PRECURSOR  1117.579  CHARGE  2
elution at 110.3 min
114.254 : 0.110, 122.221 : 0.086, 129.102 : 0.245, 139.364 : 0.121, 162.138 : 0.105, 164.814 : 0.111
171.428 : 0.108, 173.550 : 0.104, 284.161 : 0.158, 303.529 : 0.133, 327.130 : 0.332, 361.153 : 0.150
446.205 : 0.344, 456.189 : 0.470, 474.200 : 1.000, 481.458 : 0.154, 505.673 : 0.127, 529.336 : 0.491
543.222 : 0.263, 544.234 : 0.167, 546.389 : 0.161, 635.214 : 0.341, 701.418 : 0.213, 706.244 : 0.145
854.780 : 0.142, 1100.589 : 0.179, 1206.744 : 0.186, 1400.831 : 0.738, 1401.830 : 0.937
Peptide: [Gln->pyro-Glu]-QQSFC[Carboxymethyl]AKPPPSPLSPVPSVVK
Certainty: probable, 90%
Mods: cyclisation to pyroglutamate on the N-terminus and carboxymethylation on C5 | Molecular formula: C102H160N24O30S | Explained intensity: 68% | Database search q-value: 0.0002 | Protein: Ras-associated and pleckstrin homology domains-containing protein 1 (RAPH1, Q70E73) | Position in protein: 843-863 | Protein's organism: Homo sapiens | Measured neutral mass: 2233.143 Da | Order taken from the database: Q1-S3, P8-V16, P17-K21
Fragment annotation:
529.34  y5
1400.83  y14
327.13  b3
474.20  b4
635.21  b5
706.24  b6
129.10  y1-H2O
456.19  b4-H2O
446.21  a4
284.16  internal SPV
361.15  internal C[Carboxymethyl]AK
1401.83  y14 M+1

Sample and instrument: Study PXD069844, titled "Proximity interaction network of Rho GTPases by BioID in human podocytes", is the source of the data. Source organism: Homo sapiens. Experimental condition: material: immortalized podocytes, streptavidin pulldown; treatment: BioID bait Rac1; genotype: nucleotide-free mutant. Cleaved with trypsin. Data were collected on Orbitrap Fusion.